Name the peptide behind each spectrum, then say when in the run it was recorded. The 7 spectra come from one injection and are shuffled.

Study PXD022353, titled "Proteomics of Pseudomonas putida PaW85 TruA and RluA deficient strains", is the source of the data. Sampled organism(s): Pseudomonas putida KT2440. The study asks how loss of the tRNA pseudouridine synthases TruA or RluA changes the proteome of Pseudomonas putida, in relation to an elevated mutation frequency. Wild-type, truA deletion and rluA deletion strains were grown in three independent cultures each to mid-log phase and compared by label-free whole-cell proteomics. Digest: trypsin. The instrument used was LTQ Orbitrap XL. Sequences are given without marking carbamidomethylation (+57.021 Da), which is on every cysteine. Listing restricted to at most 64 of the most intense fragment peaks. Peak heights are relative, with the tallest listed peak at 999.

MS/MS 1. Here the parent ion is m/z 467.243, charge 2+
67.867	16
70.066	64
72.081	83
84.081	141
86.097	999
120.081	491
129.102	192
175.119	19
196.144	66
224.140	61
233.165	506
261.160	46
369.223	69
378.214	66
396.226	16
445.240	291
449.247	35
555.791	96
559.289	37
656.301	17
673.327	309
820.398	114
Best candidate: LFNNPNSK (99%)
Matched peaks: immonium P at 70.066, immonium K-NH3 at 84.081, immonium L/I at 86.097, immonium F at 120.081, y1-H2O at 129.102, a2 at 233.165, b2 at 261.160, y4 at 445.240, y5 at 559.289, y6-NH3 at 656.301, y6 at 673.327, y7 at 820.398
Elution time: 49.1 minutes

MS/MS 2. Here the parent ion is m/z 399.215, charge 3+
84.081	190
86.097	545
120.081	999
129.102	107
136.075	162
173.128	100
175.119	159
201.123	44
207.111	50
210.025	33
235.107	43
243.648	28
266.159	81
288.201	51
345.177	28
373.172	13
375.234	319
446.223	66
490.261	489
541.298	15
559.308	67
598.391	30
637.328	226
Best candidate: TKDTLFDSLR (99%)
Matched peaks: immonium K-NH3 at 84.081, immonium L/I at 86.097, immonium F at 120.081, internal SL-CO at 173.128, y1 at 175.119, internal SL at 201.123, y2 at 288.201, b3 at 345.177, y3 at 375.234, b4 at 446.223, y4 at 490.261, b5-H2O at 541.298, b5 at 559.308, y5 at 637.328
Elution time: 120.7 minutes

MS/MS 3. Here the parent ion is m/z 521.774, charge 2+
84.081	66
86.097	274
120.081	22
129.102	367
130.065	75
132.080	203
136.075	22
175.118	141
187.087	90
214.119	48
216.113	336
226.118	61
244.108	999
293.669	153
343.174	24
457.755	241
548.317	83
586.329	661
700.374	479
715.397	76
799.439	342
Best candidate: GWVNPQVSR (99%)
Matched peaks: y1 at 175.118, internal VN at 214.119, a2 at 216.113, internal PQ at 226.118, b2 at 244.108, y5 2+ at 293.669, b3 at 343.174, y5 at 586.329, y6 at 700.374, y7 at 799.439
Elution time: 85.1 minutes

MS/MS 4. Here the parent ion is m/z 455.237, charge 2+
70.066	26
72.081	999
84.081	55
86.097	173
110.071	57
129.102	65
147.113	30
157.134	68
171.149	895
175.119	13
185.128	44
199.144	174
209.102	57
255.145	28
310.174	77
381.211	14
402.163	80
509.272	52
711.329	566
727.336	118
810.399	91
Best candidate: VVSDQAYK (99%)
Matched peaks: immonium V at 72.081, immonium K-NH3 at 84.081, y1-H2O at 129.102, y1 at 147.113, a2 at 171.149, b2 at 199.144, y2 at 310.174, y3 at 381.211, internal SDQA at 402.163, y4 at 509.272, y6 at 711.329, y7 at 810.399
Elution time: 36.8 minutes

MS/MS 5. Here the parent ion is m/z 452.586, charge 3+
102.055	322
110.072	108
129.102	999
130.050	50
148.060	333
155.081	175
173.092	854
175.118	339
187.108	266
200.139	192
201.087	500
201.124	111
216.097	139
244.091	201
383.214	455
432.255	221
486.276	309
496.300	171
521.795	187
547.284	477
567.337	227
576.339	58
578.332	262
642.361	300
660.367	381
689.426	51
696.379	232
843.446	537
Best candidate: AEIAKFEALAHR (99%)
Matched peaks: immonium E at 102.055, immonium H at 110.072, a2 at 173.092, y1 at 175.118, internal AK at 200.139, b2 at 201.087, y3 at 383.214, y8 2+ at 486.276, y4 at 496.300, y9 2+ at 521.795, y5 at 567.337, y10 2+ at 578.332, b6-H2O at 642.361, b6 at 660.367, y6 at 696.379, y7 at 843.446
Elution time: 105.8 minutes

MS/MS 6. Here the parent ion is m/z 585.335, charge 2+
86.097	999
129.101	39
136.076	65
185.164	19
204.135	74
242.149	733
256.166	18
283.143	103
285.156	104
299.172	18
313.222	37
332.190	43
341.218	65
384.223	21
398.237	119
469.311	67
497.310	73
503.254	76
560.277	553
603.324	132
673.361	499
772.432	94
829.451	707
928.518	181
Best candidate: GAIVGVIGGNGAGK (99%)
Matched peaks: immonium L/I at 86.097, y1-H2O at 129.101, y2 at 204.135, b3 at 242.149, internal VGV at 256.166, a4 at 313.222, y4 at 332.190, b4 at 341.218, b5 at 398.237, a6 at 469.311, b6 at 497.310, y6 at 503.254, y7 at 560.277, y8 at 673.361, y9 at 772.432, y10 at 829.451, y11 at 928.518
Elution time: 91.7 minutes

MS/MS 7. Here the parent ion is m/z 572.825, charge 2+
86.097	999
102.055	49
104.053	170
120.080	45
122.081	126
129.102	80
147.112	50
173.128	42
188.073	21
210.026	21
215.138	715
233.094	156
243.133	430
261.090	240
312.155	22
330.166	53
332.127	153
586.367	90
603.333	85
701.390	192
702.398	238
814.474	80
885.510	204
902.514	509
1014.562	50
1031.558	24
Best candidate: LESLVEDLVK (99%)
Matched peaks: immonium L/I at 86.097, immonium E at 102.055, y1-H2O at 129.102, y1 at 147.112, a2 at 215.138, b2 at 243.133, b3-H2O at 312.155, b3 at 330.166, y5 at 603.333, y6 at 702.398, y8 at 902.514, y9 at 1031.558
Another precursor seems to contribute: MEALDALLNR, 2+, precursor 573.30. Ions: b2 at 261.090, b3 at 332.127, y5 at 586.367, y6 at 701.390, y7 at 814.474, y8 at 885.510
Elution time: 173.4 minutes